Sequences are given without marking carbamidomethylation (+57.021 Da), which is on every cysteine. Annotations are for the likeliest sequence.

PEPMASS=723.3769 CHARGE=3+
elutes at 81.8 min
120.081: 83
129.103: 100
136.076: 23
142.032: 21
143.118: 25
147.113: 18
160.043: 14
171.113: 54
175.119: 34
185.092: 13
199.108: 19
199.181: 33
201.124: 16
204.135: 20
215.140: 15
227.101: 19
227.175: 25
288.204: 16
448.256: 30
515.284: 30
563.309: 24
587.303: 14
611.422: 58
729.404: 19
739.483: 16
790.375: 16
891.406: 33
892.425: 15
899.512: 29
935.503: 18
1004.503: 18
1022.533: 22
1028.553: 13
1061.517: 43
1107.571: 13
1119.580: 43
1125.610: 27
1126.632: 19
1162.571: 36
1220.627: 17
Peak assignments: F immonium at 120.081; y_1-H2O+ at 129.103; Y immonium at 136.076; y_1+ at 147.113; b_2-NH3+ at 199.108; y_2+ at 204.135; y_5+ at 515.284; b_5+ at 587.303; y_10+ at 1107.571
Proposed peptide: KSEELPYTISEFTKPVDGK
How sure: good
PTMs: none | Chemical formula: C98H154N22O33 | Share of listed intensity explained: 29% | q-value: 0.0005

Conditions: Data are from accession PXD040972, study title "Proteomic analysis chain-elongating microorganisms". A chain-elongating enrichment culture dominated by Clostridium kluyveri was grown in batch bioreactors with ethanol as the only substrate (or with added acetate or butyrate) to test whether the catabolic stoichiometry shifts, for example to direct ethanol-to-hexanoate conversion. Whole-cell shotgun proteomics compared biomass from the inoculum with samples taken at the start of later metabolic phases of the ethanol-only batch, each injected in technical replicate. Conditions of this sample: organism: Clostridium kluyveri-dominated enrichment culture; material: cell pellet; medium: mineral medium. Protease for the digest: trypsin. Mass spectrometer: Q Exactive. Fragmentation method: HCD.